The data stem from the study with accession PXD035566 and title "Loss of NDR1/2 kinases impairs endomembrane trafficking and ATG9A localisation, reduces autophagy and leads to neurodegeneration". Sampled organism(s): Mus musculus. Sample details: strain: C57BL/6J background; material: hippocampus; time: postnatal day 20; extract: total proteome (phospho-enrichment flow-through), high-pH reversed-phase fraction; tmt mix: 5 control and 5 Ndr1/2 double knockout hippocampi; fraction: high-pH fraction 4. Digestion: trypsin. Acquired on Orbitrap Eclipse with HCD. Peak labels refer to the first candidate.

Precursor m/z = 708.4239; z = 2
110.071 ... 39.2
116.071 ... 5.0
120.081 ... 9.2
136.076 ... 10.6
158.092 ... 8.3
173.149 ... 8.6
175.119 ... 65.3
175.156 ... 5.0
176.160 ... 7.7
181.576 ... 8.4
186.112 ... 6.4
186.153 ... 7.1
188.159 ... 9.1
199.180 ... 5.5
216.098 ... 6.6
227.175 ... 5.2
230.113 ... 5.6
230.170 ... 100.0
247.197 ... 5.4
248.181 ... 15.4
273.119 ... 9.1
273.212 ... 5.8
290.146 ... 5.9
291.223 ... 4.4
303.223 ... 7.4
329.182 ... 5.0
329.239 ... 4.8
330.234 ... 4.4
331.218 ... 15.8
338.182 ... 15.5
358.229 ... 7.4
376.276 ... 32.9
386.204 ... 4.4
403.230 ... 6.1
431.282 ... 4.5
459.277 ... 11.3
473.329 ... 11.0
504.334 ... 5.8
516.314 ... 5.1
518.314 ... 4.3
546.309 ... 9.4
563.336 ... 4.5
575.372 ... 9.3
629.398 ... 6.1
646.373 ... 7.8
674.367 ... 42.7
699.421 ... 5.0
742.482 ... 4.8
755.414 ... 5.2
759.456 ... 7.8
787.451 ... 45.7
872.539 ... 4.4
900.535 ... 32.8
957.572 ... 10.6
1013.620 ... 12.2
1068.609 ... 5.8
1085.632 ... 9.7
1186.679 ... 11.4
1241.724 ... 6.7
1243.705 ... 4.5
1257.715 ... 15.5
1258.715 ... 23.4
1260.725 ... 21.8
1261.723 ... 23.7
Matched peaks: 230.170 whole tag; 175.119 y1+; 787.451 b5+; 674.367 b4+; 900.535 b6+; 331.218 b1+; 1013.620 b7+; 459.277 b2+; 957.572 y8+; 1085.632 y9+; 546.309 b3+; 273.119 y2-NH3+; 158.092 y1-NH3+; 759.456 a5+; 646.373 a4+; 303.223 a1+; 1241.724 b9+; 216.098 internal QS; 629.398 y5+; 403.230 y3+; 290.146 y2+; 1068.609 y9-NH3+; 199.180 internal LL-CO; 227.175 internal LL; 516.314 y4+; 699.421 p-H2O++; 329.182 internal SQL; 742.482 y6+; 431.282 a2+; 386.204 y3-NH3+; 872.539 a6+; 518.314 a3+
Peptide call: (+229.16)-TQSQLLIIDR
Certainty: almost certain
Chemical formula: C59[13C]4H111N16[15N]O19
Share of listed intensity explained: 58%
Bond coverage: 9 of 9
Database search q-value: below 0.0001
Neutral mass: 1414.833 Da
Order taken from the database: none